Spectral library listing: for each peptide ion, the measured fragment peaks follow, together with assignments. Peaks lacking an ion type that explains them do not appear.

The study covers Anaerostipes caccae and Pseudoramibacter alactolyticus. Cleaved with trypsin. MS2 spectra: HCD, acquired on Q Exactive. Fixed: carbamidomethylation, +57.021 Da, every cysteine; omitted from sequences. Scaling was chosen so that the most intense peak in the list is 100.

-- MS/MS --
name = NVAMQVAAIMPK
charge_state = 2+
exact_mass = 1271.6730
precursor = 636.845
       m/z          I        Ion
================================
   101.071          7     imm. Q
   104.053          7     imm. M
   129.103          8     y1-H2O
   130.087          2     y1-NH3
   143.118          2 int(VA-CO)
   147.113          9         y1
   171.112          3    int(VA)
   175.090          4 int(AM-CO)
   186.124        100         a2
   197.092          3     b2-NH3
   200.140          2 int(QV-CO)
   201.105          1 int(MP-CO)
   203.085          3    int(AM)
   214.119         50         b2
   226.155          3     y2-H2O
   228.135          2    int(QV)
   229.100          1    int(MP)
   242.150          4   int(VAA)
   244.166         34         y2
   256.166          4   int(AAI)
   257.162          2         a3
   260.107          5    int(MQ)
   267.145          3     b3-H2O
   268.129          5     b3-NH3
   285.156         32         b3
   299.172          3   int(QVA)
   331.143          7   int(AMQ)
   355.233          3  int(VAAI)
   359.173          3   int(MQV)
   370.209          4  int(QVAA)
   375.206         17         y3
   416.197          2         b4
   430.211          5  int(VAMQ)
   488.289          6         y4
   559.328          6         y5
   630.366         15         y6
   729.433         12         y7
   840.463          4     y8-NH3
   857.491         13         y8
   988.530         13         y9
  1059.569         30        y10
Confidence: confident, 99%